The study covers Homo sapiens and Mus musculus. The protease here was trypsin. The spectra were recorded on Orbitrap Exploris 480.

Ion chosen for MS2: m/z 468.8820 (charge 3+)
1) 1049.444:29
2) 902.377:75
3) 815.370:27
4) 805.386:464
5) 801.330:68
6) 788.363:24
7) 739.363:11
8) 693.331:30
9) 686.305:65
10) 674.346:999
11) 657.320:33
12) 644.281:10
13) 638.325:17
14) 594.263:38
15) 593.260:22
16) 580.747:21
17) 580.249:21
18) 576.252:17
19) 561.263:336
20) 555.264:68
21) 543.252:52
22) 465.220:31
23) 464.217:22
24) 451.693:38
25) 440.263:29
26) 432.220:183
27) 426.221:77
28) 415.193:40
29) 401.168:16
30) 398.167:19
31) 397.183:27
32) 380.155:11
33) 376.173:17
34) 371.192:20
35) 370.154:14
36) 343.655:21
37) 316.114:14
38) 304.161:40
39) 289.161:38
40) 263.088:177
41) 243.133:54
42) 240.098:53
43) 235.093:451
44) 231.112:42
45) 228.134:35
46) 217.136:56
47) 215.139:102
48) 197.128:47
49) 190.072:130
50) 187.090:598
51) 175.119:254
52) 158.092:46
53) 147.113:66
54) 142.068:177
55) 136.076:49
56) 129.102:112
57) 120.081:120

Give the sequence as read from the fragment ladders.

From precursor m/z 468.8820 and charge 3+, the neutral mass comes to 1403.624 Da.

y series, C-terminal end first, starting from the mass of water plus a proton (19.018):
y1 175.119: +156.101 = R
y2 289.161: +114.042 = N
y3 426.221: +137.060 = H
y4 555.264: +129.043 = E
y5 686.305: +131.041 = M
y6 801.330: +115.025 = D
y7 902.377: +101.047 = T
y8 1049.444: +147.067 = F
From the end of the y ladder to the whole peptide (MH+): 355.19 = a gap that this step does not resolve

Sequence with mass gaps: [355.19 Da]FTDMEHNR.

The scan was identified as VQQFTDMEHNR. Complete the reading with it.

355.19 = VQQ (calculated 355.186)
Calculated mass 1403.625 Da; observed 1403.624 Da.

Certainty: very high, 99%
What each peak is: {"175.119": "y1", "120.081": "immonium F", "426.221": "y3", "902.377": "y7", "555.264": "y4", "801.330": "y6", "686.305": "y5", "158.092": "y1-NH3", "289.161": "y2", "451.693": "y7++", "228.134": "b2", "1049.444": "y8", "343.655": "y5++", "580.747": "y9-NH3++", "580.249": "y9-H2O++", "401.168": "y6++", "644.281": "y10-H2O++"}